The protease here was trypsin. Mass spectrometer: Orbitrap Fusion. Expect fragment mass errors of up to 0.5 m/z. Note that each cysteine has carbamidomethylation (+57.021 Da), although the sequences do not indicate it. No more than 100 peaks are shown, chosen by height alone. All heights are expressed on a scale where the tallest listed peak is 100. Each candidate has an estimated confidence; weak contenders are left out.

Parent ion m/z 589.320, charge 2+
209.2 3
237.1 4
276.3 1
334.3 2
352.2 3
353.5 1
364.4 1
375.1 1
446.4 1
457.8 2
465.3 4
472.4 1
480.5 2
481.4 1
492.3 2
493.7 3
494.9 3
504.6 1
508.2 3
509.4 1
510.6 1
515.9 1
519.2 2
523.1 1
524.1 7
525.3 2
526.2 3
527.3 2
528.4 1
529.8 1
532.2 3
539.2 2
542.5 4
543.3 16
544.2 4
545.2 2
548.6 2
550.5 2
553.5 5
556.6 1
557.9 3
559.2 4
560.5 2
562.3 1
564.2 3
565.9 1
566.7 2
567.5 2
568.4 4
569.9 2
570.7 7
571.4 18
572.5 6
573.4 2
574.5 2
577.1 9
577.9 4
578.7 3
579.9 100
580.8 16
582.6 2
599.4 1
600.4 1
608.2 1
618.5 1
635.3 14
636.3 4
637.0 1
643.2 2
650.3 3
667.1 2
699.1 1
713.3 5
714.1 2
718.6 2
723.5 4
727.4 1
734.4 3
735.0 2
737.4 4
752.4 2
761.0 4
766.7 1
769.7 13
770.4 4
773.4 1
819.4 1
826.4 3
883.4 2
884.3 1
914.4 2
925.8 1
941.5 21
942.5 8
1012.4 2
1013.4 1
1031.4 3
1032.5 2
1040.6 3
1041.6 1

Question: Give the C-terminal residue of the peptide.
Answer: Lysine [K].

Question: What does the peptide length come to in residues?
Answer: 11 residues in total.

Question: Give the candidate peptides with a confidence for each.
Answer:
#1 HVDIGIPANNK [99%]

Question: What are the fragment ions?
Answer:
| m/z | ion |
|---|---|
| 209.2 | a2 |
| 237.1 | b2 |
| 352.2 | b3 |
| 465.3 | b4 |
| 526.2 | y5-NH3 |
| 543.3 | y5 |
| 544.2 | y5 iso1 |
| 579.9 | parent-H2O^2 |
| 635.3 | b6 |
| 636.3 | b6 iso1 |
| 713.3 | y7 |
| 826.4 | y8 |
| 941.5 | y9 |
| 942.5 | y9 iso1 |
| 1031.4 | b10 |
| 1032.5 | b10 iso1 |
| 1040.6 | y10 |
| 1041.6 | y10 iso1 |

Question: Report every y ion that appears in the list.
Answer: y5, y7, y8, y9 and y10.

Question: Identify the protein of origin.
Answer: Small ribosomal subunit protein uS2 (KP509_10G044300, A0A8T2U1A2), residues 150 to 160; the same sequence is also encoded elsewhere (other genes: 1).

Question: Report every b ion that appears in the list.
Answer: b2, b3, b4, b6 and b10.